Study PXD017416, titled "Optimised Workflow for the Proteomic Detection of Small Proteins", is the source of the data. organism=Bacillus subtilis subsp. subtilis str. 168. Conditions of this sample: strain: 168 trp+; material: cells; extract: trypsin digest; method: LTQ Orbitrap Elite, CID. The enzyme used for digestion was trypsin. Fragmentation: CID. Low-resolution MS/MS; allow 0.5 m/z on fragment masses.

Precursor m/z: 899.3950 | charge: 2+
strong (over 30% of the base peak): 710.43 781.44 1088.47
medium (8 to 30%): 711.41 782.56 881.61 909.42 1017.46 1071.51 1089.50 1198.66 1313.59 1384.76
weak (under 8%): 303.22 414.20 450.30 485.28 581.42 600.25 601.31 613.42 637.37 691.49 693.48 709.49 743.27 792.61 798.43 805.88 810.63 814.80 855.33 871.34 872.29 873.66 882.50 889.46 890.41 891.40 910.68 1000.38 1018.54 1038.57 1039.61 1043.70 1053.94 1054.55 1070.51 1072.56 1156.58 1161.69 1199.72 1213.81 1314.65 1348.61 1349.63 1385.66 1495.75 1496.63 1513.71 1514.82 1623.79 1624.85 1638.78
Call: (+57.02)-LNEADC(+57.02)EQAPYFQR
Confidence: 0.85
Mods: carbamidomethylation on the N-terminus and carbamidomethylation on C6; Formula: C76H112N22O27S; Precursor mass error: -1.9 ppm; Explained intensity: 85%; Backbone bonds with an ion: 12 of 13; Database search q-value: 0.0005; From protein: Sporulation-control protein spo0M (spo0M, P71088); Residues: 154-167; Order taken from the database: L1-N2
Fragment assignments: 303.22 -> y2 | 414.20 -> b3 | 450.30 -> y3 | 485.28 -> b4 | 600.25 -> b5 | 613.42 -> y4 | 710.43 -> y5 | 711.41 -> y5 isotope | 743.27 -> b6-NH3 | 781.44 -> y6 | 782.56 -> y6 isotope | 871.34 -> b7-H2O | 872.29 -> b7-NH3 | 889.46 -> b7 | 890.41 -> precursor-H2O^2 | 909.42 -> y7 | 1000.38 -> b8-NH3 | 1017.46 -> b8 | 1018.54 -> b8 isotope | 1038.57 -> y8 | 1039.61 -> y8 isotope | 1070.51 -> b9-H2O | 1071.51 -> b9-NH3 | 1072.56 -> b9-NH3 isotope | 1088.47 -> b9 | 1089.50 -> b9 isotope | 1198.66 -> y9 | 1199.72 -> y9 isotope | 1313.59 -> y10 | 1314.65 -> y10 isotope | 1348.61 -> b11 | 1349.63 -> b11 isotope | 1384.76 -> y11 | 1385.66 -> y11 isotope | 1513.71 -> y12 | 1514.82 -> y12 isotope | 1623.79 -> b13 | 1624.85 -> b13 isotope